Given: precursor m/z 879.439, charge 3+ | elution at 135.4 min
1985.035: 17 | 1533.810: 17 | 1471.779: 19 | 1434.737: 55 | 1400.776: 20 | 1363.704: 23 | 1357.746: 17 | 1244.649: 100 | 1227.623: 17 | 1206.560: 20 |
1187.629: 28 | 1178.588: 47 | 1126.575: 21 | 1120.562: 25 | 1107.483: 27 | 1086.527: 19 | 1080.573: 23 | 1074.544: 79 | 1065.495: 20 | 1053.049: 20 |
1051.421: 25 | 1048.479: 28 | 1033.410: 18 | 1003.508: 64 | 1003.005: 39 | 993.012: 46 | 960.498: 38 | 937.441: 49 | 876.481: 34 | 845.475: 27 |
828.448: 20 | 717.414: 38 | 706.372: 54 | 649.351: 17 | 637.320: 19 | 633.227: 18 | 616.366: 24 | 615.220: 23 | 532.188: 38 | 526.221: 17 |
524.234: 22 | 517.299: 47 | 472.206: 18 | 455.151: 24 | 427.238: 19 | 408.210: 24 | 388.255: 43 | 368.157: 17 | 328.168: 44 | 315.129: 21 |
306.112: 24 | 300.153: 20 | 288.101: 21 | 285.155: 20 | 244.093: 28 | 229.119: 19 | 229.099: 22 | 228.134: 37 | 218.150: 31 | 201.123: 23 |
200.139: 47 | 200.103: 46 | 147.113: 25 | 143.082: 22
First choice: AAGADFVGADDLVAK[Carbamidomethyl]IQGGWLDFDK (90%)
Chemical formula: C119H178N30O38 | Monoisotopic mass: 2635.2918 Da | Explained intensity: 30% | Species: Bdellovibrio bacteriovorus
Peak assignments: 147.113 y1; 524.234 y4; 637.320 y5; 937.441 y8; 1065.495 y9; 1178.588 y10; 1363.704 y11; 1434.737 y12; 1533.810 y13; 1003.005 y18 2+; 143.082 b2; 200.103 b3; 1048.479 y9-NH3; 368.157 b5-H2O; 228.134 internal VGA; 244.093 internal GAD; 315.129 internal AGAD; 1003.508 y18 2+ iso1
Another precursor seems to contribute: ASM[Oxidation]PGMMDTILNLGLNDQTVEGLAK (3+, m/z 879.10): 218.150 y2; 306.112 b3; 388.255 y4; 517.299 y5; 616.366 y6; 717.414 y7; 845.475 y8; 960.498 y9; 1051.421 b10; 1074.544 y10; 1187.629 y11; 1244.649 y12; 1471.779 y14

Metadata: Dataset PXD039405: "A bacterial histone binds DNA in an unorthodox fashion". Sample details: organism: Bdellovibrio bacteriovorus; material: cells; extract: whole cell extract; method: Q Exactive, HCD, 120 min gradient. Digestion of the proteins employed trypsin. Method used for fragmentation: HCD.